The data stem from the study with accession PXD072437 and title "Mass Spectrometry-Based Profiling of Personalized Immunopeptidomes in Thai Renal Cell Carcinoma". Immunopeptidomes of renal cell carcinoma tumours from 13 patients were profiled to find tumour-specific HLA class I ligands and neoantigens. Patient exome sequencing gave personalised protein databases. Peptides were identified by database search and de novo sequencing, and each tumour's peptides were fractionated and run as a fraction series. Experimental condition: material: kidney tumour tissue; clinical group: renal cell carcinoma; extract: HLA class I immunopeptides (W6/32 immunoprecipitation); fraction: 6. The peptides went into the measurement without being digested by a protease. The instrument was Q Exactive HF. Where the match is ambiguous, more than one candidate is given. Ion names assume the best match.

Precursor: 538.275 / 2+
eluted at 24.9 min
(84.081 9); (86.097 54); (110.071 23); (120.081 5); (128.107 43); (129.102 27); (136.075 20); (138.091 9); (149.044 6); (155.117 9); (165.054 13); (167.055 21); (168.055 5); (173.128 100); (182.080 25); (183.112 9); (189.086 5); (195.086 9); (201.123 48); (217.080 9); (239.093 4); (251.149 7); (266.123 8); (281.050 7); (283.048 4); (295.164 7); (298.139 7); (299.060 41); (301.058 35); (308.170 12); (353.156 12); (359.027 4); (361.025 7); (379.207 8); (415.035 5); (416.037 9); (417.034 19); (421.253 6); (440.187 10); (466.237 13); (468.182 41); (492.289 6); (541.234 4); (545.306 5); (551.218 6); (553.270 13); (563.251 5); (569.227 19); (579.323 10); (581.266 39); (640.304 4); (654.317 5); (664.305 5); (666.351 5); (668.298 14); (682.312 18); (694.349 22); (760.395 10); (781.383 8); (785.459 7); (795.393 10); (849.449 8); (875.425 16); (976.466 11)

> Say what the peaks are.
86.097 -> L/I immonium, 110.071 -> H immonium, 136.075 -> Y immonium, 182.080 -> y(1), 266.123 -> b(2), 295.164 -> y(2), 379.207 -> b(3), 492.289 -> b(4), 579.323 -> b(5), 666.351 -> b(6), 781.383 -> b(7)

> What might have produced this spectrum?
QHIISSDLY
Conf.: very likely

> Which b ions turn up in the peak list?
b2, b3, b4, b5, b6 and b7.